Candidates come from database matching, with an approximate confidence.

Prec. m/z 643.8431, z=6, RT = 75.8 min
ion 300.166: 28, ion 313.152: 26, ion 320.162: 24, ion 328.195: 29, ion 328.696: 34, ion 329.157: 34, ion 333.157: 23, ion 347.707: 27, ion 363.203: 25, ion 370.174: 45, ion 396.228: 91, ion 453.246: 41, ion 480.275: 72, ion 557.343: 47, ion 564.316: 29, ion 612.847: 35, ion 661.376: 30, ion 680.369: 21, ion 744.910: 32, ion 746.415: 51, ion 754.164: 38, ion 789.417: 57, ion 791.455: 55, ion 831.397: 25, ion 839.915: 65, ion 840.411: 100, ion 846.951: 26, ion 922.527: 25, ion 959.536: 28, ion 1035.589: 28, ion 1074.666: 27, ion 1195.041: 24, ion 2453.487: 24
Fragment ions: 557.343 -> y5 | 347.707 -> y6^2+ +H | 791.455 -> y7 +P | 396.228 -> y7^2+ | 959.536 -> y9 +PA | 480.275 -> y9^2+ | 564.316 -> y11^2+ +PA | 612.847 -> y12^2+ +P | 661.376 -> y13^2+ +P | 313.152 -> int(PNT) | 363.203 -> int(PPPA)
Top hit: GGNVGINSFGFGGSNVHIILRPNTQPPPAPAPHATLPR
Estimated confidence: 60%
Also possible: something else - 40%

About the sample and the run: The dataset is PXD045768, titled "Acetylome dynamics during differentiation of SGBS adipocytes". Sampled organism(s): Homo sapiens. Sample details: strain: SGBS; material: differentiating adipocytes (cells); treatment: adipogenic differentiation; extract: acetyl-lysine immunoaffinity enriched peptides. For digestion, trypsin was used. MS instrument: Q Exactive HF.